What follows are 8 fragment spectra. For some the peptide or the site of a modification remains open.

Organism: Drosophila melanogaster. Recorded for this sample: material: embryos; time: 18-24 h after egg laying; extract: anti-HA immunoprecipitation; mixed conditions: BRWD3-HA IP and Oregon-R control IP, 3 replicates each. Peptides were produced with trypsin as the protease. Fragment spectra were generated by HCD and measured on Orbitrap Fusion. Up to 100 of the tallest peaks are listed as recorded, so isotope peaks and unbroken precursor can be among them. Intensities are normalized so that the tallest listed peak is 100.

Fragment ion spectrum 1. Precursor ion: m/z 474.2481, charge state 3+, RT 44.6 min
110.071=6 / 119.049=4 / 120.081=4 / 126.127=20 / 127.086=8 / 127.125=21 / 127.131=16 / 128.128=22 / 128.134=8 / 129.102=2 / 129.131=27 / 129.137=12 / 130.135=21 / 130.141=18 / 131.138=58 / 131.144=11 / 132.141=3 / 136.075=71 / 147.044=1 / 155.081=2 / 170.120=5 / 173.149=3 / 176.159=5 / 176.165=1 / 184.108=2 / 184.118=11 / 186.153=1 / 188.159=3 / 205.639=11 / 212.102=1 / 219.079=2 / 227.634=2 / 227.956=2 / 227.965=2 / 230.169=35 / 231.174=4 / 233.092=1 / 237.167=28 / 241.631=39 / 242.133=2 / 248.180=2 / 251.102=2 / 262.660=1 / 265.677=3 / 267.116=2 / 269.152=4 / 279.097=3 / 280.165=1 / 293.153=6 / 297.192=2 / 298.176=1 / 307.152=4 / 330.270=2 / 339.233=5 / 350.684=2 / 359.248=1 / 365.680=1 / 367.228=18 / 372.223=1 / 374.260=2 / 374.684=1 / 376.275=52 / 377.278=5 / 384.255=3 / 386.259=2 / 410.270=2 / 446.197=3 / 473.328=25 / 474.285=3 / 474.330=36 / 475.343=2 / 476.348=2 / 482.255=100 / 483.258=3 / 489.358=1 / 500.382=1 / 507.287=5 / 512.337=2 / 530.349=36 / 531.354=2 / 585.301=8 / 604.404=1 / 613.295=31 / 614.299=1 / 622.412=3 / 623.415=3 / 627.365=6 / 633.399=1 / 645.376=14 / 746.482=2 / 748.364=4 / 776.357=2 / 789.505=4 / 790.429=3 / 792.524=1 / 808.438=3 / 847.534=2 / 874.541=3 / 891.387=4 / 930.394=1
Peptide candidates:
  [TMT6plex]-HDMYDGPK[TMT6plex]	99%
Formula: C57[13C]8H99N13[15N]2O18S
Calculated monoisotopic mass: 1419.7222 Da
Precursor mass error: +0.2 ppm
Share of listed intensity explained: 81%
Protein match: LD24793p (Ref1, Q9V3E7)
Organism: Drosophila melanogaster
Stretches of unproven order: none
Ion assignments: Imm-H 110.07, reporter 126.13, internal GP-CO 127.09, reporter 127.13, reporter 127.13, reporter 128.13, reporter 128.13, reporter 129.13, reporter 129.14, reporter 130.14, reporter 130.14, reporter 131.14, reporter 131.14, reporter isotope 132.14, Imm-Y 136.08, internal GP 155.08, b1²⁺ 184.12, tag ion 230.17, tag ion isotope 231.17, y2²⁺ 237.17, b2²⁺ 241.63, b2²⁺ isotope 242.13, internal YD-CO 251.10, y3²⁺ 265.68, internal YD 279.10, b3²⁺ 307.15, a1 339.23, y1-NH3 359.25, b1 367.23, y1 376.28, y1 isotope 377.28, b5²⁺ 446.20, b2 482.26, b2 isotope 483.26, y3-H2O 512.34, y3 530.35, y3 isotope 531.35, a3 585.30, b3 613.30, b3 isotope 614.30, y4-H2O 627.37, y4 645.38, a4 748.36, b4 776.36, y5-H2O 790.43, y5 808.44, b5 891.39, b6-H2O 930.39

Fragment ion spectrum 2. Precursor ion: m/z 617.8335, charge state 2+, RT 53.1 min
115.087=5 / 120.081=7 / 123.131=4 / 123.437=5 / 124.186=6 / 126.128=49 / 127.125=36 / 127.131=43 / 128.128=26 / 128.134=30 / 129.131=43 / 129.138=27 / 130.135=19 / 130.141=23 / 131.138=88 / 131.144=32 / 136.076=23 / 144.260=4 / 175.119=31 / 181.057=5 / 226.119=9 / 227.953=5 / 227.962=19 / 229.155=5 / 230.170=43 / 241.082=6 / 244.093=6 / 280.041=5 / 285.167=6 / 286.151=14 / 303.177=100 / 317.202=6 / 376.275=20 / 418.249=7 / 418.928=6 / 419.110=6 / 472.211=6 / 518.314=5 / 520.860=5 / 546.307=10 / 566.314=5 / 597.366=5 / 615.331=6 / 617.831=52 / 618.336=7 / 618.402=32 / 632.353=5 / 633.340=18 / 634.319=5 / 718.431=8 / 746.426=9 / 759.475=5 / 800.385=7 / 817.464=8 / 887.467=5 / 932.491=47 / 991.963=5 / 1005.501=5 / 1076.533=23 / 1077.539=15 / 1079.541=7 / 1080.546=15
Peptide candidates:
  [TMT6plex]-STQSLADQR	99%
Formula: C47[13C]4H88N15[15N]O19
Calculated monoisotopic mass: 1233.6516 Da
Precursor mass error: +0.7 ppm
Share of listed intensity explained: 74%
Protein match: F-actin-capping protein subunit beta (cpb, P48603)
Organism: Drosophila melanogaster
Stretches of unproven order: none
Ion assignments: reporter 126.13, reporter 127.13, reporter 127.13, reporter 128.13, reporter 128.13, reporter 129.13, reporter 129.14, reporter 130.14, reporter 130.14, reporter 131.14, reporter 131.14, y1 175.12, tag ion 230.17, internal DQ 244.09, y2-H2O 285.17, y2-NH3 286.15, y2 303.18, b1 317.20, b2 418.25, y4-NH3 472.21, a3 518.31, b3 546.31, b4-H2O 615.33, prec²⁺ 617.83, prec²⁺ isotope 618.34, b4 633.34, a5 718.43, b5 746.43, y7-NH3 800.39, b6 817.46, b7 932.49

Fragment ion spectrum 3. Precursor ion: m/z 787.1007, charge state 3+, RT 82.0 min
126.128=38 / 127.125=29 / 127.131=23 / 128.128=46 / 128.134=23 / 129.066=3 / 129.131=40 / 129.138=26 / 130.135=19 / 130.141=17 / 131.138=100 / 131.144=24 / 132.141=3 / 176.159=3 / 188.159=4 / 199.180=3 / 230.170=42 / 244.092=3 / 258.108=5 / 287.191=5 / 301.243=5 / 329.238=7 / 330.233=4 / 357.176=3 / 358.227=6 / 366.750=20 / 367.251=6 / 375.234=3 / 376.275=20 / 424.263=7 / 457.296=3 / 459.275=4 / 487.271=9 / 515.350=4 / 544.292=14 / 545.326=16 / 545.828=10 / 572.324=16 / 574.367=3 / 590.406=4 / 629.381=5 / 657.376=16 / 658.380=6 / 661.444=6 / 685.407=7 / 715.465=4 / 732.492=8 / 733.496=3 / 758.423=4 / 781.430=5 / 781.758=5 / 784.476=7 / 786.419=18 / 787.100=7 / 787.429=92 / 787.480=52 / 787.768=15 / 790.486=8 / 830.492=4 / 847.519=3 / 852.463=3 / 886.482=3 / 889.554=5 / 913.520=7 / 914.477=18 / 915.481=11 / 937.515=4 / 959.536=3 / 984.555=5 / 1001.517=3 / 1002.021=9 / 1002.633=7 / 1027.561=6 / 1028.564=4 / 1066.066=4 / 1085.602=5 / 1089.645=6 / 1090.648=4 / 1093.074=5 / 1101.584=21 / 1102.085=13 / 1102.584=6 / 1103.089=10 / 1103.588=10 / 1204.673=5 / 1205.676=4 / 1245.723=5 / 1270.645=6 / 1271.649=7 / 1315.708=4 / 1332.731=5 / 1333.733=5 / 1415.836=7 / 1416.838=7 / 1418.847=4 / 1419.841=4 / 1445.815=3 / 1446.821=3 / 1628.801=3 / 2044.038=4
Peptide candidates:
  [TMT6plex]-GAEGLEQIQDLEDSLRK[TMT6plex]	99%
Formula: C95[13C]8H173N25[15N]2O35
Calculated monoisotopic mass: 2358.2796 Da
Precursor mass error: +0.3 ppm
Share of listed intensity explained: 64%
Protein match: Titin (sls, Q9I7U4)
Organism: Drosophila melanogaster
Stretches of unproven order: E6-Q7, L11-E12, S14-R16
Ion assignments: reporter 126.13, reporter 127.13, reporter 127.13, reporter 128.13, reporter 128.13, reporter 129.13, reporter 129.14, reporter 130.14, reporter 130.14, reporter 131.14, reporter 131.14, reporter isotope 132.14, tag ion 230.17, internal QD 244.09, internal EQ 258.11, b1 287.19, a2 330.23, internal IQD 357.18, b2 358.23, y4²⁺ 366.75, y4²⁺ isotope 367.25, y1 376.28, y5²⁺ 424.26, a3 459.28, b3 487.27, y2-NH3 515.35, b4 544.29, y7²⁺ 545.33, y7²⁺ isotope 545.83, a5 629.38, b5 657.38, b5 isotope 658.38, y4-NH3 715.47, y4 732.49, y4 isotope 733.50, prec-NH3³⁺ 781.43, prec-NH3³⁺ isotope 781.76, prec³⁺ 787.10, y5-NH3 830.49, y5 847.52, a7 886.48, b7 914.48, b7 isotope 915.48, y6-NH3 959.54, b8 1027.56, b8 isotope 1028.56, y7 1089.65, y7 isotope 1090.65, y8 1204.67, y8 isotope 1205.68, b10 1270.65, b10 isotope 1271.65, y9-NH3 1315.71, y9 1332.73, y9 isotope 1333.73, y10 1445.82, y10 isotope 1446.82

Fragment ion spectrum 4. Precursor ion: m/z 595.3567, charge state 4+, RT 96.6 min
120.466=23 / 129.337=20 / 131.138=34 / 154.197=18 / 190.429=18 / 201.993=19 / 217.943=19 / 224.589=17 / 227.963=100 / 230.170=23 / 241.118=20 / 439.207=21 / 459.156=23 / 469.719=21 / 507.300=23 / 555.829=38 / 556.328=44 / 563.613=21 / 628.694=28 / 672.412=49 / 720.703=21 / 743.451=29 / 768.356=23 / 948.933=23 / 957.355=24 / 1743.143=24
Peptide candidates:
  [TMT6plex]-TLIDALDAILPPARPTDK[TMT6plex]	60%
Ion assignments: reporter 131.14, tag ion 230.17, y7²⁺ 507.30, y8²⁺ 555.83, y8²⁺ isotope 556.33, b4 672.41, b5 743.45

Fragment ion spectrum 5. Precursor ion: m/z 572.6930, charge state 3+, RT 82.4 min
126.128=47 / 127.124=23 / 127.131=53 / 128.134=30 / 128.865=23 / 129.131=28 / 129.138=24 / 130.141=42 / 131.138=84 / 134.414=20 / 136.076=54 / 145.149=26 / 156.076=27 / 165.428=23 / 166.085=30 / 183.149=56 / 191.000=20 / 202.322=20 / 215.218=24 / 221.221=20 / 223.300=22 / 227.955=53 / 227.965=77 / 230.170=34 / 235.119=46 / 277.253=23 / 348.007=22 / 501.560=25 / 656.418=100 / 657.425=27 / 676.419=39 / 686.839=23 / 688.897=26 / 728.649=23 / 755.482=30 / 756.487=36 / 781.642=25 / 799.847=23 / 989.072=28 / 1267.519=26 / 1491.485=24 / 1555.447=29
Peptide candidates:
  [TMT6plex]-LVVDVATLGSGVK[TMT6plex]	90%
Formula: C72[13C]8H140N16[15N]2O22
Calculated monoisotopic mass: 1715.0599 Da
Precursor mass error: -1.6 ppm
Share of listed intensity explained: 39%
Protein match: Cytosol aminopeptidase (S-Lap4, Q95R35)
Organism: Drosophila melanogaster
Stretches of unproven order: L1-D4, A6-L8, G9-K13
Ion assignments: reporter 126.13, reporter 127.12, reporter 127.13, reporter 128.13, reporter 129.13, reporter 129.14, reporter 130.14, reporter 131.14, tag ion 230.17, b4 656.42, b4 isotope 657.43, y5 676.42, b5 755.48

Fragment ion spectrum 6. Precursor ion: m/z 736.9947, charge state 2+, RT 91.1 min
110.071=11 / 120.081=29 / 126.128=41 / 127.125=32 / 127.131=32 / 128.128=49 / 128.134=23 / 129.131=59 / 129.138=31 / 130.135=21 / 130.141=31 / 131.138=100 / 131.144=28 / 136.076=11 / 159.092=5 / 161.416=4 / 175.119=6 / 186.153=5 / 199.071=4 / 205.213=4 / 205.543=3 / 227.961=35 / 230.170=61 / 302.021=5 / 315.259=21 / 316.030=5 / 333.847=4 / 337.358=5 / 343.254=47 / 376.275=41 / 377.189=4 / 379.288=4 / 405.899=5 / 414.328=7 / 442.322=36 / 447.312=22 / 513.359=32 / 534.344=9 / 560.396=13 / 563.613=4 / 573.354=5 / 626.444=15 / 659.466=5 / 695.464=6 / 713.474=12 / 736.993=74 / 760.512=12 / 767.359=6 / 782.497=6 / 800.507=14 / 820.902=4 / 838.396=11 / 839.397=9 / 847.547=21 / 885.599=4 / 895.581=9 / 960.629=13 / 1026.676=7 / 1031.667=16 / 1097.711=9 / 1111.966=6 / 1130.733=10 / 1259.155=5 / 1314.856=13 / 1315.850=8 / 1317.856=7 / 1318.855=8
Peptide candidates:
  [TMT6plex]-LVALSSLLAK[TMT6plex]	99%
Formula: C63[13C]8H127N13[15N]2O17
Calculated monoisotopic mass: 1471.9743 Da
Precursor mass error: +0.3 ppm
Share of listed intensity explained: 79%
Stretches of unproven order: none
Ion assignments: reporter 126.13, reporter 127.13, reporter 127.13, reporter 128.13, reporter 128.13, reporter 129.13, reporter 129.14, reporter 130.14, reporter 130.14, reporter 131.14, reporter 131.14, tag ion 230.17, a1 315.26, b1 343.25, y1 376.28, a2 414.33, b2 442.32, y2 447.31, b3 513.36, y3 560.40, b4 626.44, b5-H2O 695.46, b5 713.47, prec²⁺ 736.99, y5 760.51, b6-H2O 782.50, b6 800.51, y6 847.55, b7-H2O 895.58, y7 960.63, b8 1026.68, y8 1031.67, b9 1097.71, y9 1130.73

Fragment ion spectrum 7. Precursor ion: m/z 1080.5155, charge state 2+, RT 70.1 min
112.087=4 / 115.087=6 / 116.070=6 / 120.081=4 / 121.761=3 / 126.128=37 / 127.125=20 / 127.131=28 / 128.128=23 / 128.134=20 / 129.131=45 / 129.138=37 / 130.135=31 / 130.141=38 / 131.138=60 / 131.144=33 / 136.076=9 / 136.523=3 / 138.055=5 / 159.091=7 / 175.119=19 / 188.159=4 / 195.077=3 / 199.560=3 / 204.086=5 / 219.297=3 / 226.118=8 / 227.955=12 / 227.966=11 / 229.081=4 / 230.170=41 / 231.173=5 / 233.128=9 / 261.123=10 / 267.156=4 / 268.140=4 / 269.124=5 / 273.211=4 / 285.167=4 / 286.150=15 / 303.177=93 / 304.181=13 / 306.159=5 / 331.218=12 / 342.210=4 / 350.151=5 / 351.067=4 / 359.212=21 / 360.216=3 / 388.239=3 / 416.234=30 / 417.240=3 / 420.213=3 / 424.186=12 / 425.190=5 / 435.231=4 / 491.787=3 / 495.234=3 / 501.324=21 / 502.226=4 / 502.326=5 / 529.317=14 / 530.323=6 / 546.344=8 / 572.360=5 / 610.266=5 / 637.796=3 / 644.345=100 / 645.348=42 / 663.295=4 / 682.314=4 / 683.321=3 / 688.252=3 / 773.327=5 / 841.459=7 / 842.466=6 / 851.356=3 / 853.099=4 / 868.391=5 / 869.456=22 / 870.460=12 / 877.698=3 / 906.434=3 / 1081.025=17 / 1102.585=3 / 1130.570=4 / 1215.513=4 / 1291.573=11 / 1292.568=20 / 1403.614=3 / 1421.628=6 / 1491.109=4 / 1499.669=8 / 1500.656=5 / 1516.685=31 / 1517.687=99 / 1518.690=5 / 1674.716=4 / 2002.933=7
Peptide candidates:
  [TMT6plex]-EGIDPQPYYWYTDQR	99%
Formula: C97[13C]4H139N22[15N]O30
Calculated monoisotopic mass: 2159.0163 Da
Precursor mass error: +0.1 ppm
Share of listed intensity explained: 75%
Protein match: Asparagine--tRNA ligase, cytoplasmic (AsnRS, Q9V434)
Organism: Drosophila melanogaster
Stretches of unproven order: P5-Q6, P7-Y9, Y11-D13
Ion assignments: Imm-R-NH3 112.09, reporter 126.13, reporter 127.13, reporter 127.13, reporter 128.13, reporter 128.13, reporter 129.13, reporter 129.14, reporter 130.14, reporter 130.14, reporter 131.14, reporter 131.14, Imm-Y 136.08, Imm-W 159.09, y1 175.12, internal PQ 226.12, tag ion 230.17, tag ion isotope 231.17, internal PY-CO 233.13, internal PY 261.12, y2-H2O 285.17, y2-NH3 286.15, y2 303.18, y2 isotope 304.18, a1 331.22, internal YW 350.15, b1 359.21, b1 isotope 360.22, a2 388.24, b2 416.23, b2 isotope 417.24, internal PYY 424.19, internal PYY isotope 425.19, a3 501.32, y4-NH3 502.23, a3 isotope 502.33, b3 529.32, b3 isotope 530.32, internal PYYW 610.27, b4 644.35, b4 isotope 645.35, y5 682.31, y5 isotope 683.32, internal PYYWY 773.33, a6 841.46, a6 isotope 842.47, y6 868.39, b6 869.46, b6 isotope 870.46, y9 1291.57, y11-NH3 1499.67, y11 1516.69

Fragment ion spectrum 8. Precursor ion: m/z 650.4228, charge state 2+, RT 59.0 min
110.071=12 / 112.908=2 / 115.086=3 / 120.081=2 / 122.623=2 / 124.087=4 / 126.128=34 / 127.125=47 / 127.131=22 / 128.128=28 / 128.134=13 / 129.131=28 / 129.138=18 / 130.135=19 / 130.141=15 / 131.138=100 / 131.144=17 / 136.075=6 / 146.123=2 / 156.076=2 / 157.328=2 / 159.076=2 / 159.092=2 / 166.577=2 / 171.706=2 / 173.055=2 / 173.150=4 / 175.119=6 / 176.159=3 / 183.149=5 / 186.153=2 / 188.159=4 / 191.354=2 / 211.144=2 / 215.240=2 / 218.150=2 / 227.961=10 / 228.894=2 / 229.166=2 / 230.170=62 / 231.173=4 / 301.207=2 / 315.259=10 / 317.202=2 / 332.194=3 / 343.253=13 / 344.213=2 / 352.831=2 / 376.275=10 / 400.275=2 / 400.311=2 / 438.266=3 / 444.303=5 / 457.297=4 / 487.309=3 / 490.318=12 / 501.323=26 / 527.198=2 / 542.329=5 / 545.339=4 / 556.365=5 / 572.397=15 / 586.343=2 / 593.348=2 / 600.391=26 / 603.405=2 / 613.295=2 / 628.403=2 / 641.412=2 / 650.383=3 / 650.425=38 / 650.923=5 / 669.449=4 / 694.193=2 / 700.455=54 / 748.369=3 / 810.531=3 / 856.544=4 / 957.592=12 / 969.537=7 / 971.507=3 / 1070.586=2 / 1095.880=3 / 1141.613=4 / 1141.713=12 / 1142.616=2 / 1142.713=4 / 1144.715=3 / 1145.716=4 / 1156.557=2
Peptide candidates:
  [TMT6plex]-ITGVPLNK[TMT6plex]	99%
Formula: C54[13C]8H108N12[15N]2O15
Calculated monoisotopic mass: 1298.8328 Da
Precursor mass error: -1.3 ppm
Share of listed intensity explained: 77%
Protein match: LEM domain-containing protein Bocksbeutel (bocks, Q709R6)
Organism: Drosophila melanogaster
Stretches of unproven order: none
Ion assignments: reporter 126.13, reporter 127.13, reporter 127.13, reporter 128.13, reporter 128.13, reporter 129.13, reporter 129.14, reporter 130.14, reporter 130.14, reporter 131.14, reporter 131.14, internal TG 159.08, internal PL-CO 183.15, internal PL 211.14, tag ion 230.17, tag ion isotope 231.17, a1 315.26, b1 343.25, y1 376.28, b2 444.30, y2 490.32, b3 501.32, a4 572.40, b4 600.39, y3 603.41, prec-H2O²⁺ 641.41, prec²⁺ 650.43, prec²⁺ isotope 650.92, y4 700.46, b6 810.53, y6 856.54, y7 957.59